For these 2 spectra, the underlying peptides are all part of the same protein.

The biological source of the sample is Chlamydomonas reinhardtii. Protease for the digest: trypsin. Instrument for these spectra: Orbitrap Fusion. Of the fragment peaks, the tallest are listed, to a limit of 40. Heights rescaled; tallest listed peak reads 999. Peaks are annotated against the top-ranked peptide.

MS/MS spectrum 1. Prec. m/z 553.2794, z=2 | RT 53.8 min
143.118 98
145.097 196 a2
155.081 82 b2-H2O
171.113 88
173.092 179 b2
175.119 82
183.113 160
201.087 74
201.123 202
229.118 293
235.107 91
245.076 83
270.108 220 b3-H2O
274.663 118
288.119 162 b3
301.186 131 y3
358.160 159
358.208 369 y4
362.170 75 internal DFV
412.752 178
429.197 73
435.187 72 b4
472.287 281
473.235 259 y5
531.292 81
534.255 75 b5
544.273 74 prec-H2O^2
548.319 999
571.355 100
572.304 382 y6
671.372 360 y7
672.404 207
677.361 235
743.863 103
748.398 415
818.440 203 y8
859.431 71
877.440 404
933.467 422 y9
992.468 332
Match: ATDFVVDGPGK
Confidence: 0.99
Lower-ranked matches: none

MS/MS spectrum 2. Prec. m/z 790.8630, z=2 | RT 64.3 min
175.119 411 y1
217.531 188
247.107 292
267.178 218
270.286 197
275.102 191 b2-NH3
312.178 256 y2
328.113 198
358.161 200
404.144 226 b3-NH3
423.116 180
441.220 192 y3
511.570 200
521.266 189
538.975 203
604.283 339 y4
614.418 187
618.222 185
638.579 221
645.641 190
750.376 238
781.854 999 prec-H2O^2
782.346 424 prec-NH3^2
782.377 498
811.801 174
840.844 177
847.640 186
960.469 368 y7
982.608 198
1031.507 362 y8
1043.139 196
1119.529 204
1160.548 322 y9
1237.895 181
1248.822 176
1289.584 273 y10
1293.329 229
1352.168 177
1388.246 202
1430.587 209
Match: QYEEAGIWYEHR
Confidence: 0.99
Lower-ranked matches: none

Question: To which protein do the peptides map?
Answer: Isocitrate dehydrogenase [NADP] (CHLRE_04g214500v5, A0A2K3DTT8).

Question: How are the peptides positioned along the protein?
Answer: ATDFVVDGPGK (172-182), QYEEAGIWYEHR (268-279).

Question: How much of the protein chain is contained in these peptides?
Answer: 5% coverage, from 23 of 443 residues.